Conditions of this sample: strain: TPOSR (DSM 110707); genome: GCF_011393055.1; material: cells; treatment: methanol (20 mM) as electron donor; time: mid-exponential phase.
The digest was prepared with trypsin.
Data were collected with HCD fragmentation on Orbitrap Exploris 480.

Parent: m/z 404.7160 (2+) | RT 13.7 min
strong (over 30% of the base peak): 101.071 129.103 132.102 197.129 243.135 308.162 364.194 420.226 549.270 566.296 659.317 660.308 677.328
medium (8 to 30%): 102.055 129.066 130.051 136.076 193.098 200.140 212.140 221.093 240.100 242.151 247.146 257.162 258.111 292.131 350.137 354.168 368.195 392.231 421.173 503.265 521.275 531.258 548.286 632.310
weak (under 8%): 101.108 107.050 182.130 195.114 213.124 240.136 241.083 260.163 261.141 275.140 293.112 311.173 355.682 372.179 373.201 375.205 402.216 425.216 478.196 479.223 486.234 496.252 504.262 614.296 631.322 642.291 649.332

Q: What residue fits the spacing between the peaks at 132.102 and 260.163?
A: The interval measures 128.061 and matches glutamine (Q), residue mass 128.059.

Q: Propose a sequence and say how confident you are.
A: KAGYEQI, high, 95%

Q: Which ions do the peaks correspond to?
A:
- 101.071: imm Q
- 101.108: a1
- 102.055: imm E
- 129.066: int. AG
- 132.102: y1
- 136.076: imm Y
- 182.130: b2-18
- 193.098: int. GY-28
- 200.140: b2
- 221.093: int. GY
- 240.100: int. EQ-18
- 240.136: b3-17
- 242.151: y2-18
- 243.135: y2-17
- 257.162: b3
- 258.111: int. EQ
- 260.163: y2
- 275.140: b5^2
- 292.131: int. AGY
- 293.112: int. YE
- 350.137: int. GYE
- 372.179: y3-17
- 392.231: a4
- 402.216: b4-18
- 420.226: b4
- 421.173: int. YEQ
- 478.196: int. GYEQ
- 521.275: a5
- 531.258: b5-18
- 549.270: b5
- 649.332: a6
- 659.317: b6-18
- 660.308: b6-17
- 677.328: b6

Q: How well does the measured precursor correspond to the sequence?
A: A theoretical m/z of 404.7136 puts the error at +5.9 ppm.

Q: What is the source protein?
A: Rubrerythrin (SAMN02745219_03239, A0A1M6LTK3, Desulfofundulus thermosubterraneus), residues 36 to 42.